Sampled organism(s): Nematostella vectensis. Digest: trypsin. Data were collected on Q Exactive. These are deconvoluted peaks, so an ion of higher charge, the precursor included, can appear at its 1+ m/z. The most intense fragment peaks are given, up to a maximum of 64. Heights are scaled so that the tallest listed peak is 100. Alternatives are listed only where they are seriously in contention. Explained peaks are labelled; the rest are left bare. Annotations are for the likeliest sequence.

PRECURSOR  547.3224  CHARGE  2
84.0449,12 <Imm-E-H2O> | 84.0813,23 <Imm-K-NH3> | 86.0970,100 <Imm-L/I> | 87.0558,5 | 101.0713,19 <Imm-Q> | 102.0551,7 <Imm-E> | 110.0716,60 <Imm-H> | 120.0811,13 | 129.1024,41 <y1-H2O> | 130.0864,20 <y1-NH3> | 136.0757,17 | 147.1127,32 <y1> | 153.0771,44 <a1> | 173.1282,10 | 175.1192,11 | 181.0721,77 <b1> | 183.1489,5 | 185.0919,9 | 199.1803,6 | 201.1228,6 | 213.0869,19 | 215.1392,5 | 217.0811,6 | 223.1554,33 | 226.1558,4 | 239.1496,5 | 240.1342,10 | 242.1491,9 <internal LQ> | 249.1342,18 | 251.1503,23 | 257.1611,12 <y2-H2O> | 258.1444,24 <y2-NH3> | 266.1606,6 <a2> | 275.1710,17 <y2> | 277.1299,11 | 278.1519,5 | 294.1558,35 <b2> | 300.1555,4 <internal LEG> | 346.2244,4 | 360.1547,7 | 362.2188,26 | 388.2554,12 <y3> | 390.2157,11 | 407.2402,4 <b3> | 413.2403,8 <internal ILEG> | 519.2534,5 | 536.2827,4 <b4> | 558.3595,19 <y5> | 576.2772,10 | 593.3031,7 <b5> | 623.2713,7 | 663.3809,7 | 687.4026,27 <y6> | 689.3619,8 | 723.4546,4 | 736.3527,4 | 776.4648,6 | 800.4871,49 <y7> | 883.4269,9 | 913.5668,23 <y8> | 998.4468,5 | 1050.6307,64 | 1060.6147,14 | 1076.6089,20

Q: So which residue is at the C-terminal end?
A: The residue is lysine (K).

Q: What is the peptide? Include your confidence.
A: (carb)-HILEGLLQK
Confidence in the match: highly likely
Other possibilities: none found